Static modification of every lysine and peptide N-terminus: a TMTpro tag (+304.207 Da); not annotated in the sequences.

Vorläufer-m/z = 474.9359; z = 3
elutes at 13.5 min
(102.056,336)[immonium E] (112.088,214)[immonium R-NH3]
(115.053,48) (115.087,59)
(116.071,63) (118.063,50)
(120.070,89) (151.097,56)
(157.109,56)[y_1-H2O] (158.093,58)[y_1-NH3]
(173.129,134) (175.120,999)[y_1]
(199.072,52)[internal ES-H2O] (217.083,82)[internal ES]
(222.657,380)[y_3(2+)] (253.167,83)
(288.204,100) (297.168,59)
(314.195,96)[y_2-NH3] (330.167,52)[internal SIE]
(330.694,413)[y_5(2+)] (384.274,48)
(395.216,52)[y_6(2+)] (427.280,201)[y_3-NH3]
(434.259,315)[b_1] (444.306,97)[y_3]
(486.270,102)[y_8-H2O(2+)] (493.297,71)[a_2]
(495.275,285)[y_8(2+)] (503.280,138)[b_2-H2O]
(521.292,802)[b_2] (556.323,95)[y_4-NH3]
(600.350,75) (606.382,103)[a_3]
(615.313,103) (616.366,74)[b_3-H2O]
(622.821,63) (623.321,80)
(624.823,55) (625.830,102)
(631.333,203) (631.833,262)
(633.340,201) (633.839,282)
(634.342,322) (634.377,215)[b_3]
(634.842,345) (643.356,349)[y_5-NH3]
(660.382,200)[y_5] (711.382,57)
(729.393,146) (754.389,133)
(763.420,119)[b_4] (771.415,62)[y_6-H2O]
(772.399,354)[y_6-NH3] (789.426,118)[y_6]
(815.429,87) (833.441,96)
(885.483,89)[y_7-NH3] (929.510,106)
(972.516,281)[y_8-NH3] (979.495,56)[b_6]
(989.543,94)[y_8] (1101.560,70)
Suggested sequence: ESIESEIRR (0.99)
Backbone bonds with an ion: 6 of 8; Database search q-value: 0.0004; Source protein: Transitional endoplasmic reticulum ATPase (Vcp, Q01853); Residues: 701-709; Neutral mass: 1421.786 Da

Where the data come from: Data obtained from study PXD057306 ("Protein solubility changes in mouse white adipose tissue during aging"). The sample is from Mus musculus. Enzyme used for proteolysis: trypsin. Instrument: Q Exactive HF (fragmentation by HCD).